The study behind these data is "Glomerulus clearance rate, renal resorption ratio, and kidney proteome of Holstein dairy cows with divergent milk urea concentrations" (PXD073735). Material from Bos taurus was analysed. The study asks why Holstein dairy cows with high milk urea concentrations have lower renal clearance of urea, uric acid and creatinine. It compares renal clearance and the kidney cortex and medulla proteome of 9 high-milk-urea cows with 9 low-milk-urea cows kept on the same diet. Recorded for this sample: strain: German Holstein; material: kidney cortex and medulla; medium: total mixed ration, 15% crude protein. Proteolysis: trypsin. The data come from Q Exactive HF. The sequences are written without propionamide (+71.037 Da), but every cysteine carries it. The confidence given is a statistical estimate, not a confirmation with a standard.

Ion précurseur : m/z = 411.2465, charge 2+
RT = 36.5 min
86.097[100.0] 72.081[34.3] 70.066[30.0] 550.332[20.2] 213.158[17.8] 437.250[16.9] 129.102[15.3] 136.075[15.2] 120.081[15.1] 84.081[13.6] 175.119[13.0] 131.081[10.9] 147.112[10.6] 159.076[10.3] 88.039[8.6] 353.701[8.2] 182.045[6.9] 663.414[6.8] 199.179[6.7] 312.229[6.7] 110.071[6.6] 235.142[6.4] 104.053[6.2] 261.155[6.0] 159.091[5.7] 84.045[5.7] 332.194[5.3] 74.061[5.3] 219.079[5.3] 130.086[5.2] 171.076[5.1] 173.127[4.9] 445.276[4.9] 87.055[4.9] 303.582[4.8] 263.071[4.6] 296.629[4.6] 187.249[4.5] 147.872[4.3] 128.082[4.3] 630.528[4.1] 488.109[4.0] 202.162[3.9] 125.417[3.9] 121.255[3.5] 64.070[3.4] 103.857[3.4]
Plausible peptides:
1) SAILYVR: 0.90
Bond coverage: 4 of 6
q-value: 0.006
Observed mass: 820.478 Da
Interpreted peaks: [(86.097, "Imm-L/I"), (72.081, "Imm-V"), (550.332, "y(4)"), (437.250, "y(3)"), (136.075, "Imm-Y"), (175.119, "y(1)"), (131.081, "a(2)"), (159.076, "b(2)"), (663.414, "y(5)")]